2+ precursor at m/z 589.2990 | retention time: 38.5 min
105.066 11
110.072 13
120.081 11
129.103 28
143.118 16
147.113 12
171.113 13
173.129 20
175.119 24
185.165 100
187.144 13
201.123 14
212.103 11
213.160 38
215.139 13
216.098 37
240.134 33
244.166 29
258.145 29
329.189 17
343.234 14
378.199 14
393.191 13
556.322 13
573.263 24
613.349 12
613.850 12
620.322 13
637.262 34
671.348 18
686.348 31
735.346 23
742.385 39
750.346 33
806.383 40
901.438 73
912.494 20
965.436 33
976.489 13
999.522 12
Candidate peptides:
1. LVSQIEDAM(ox)R (0.99)
Mods: oxidation on M9 | Calculated mass: 1176.5809 Da | Precursor mass error: +2.2 ppm | Backbone bonds with an ion: 5 of 9 | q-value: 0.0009 | Protein: Mediator of RNA polymerase II transcription subunit 15 (MED15, Q96RN5) | Position in protein: 19-28
Labelled peaks: 185.165 is a2 | 901.438 is y8-CH4SO | 213.160 is b2 | 637.262 is y5 | 750.346 is y6 | 965.436 is y8 | 686.348 is y6-CH4SO | 175.119 is y1 | 573.263 is y5-CH4SO | 393.191 is y3
Likely also present: LSGLADQM(ox)VAR, 2+, precursor 588.81. Ions: 201.123 is b2 | 258.145 is b3 | 620.322 is y5 | 735.346 is y6 | 806.383 is y7 | 976.489 is y9

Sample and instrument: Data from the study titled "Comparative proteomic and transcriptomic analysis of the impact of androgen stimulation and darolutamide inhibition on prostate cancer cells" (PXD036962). Organism(s): Homo sapiens. Sample conditions: strain: VCaP; material: prostate cancer cell line. The peptides come from proteins digested with trypsin. These are HCD spectra acquired on Q Exactive Plus.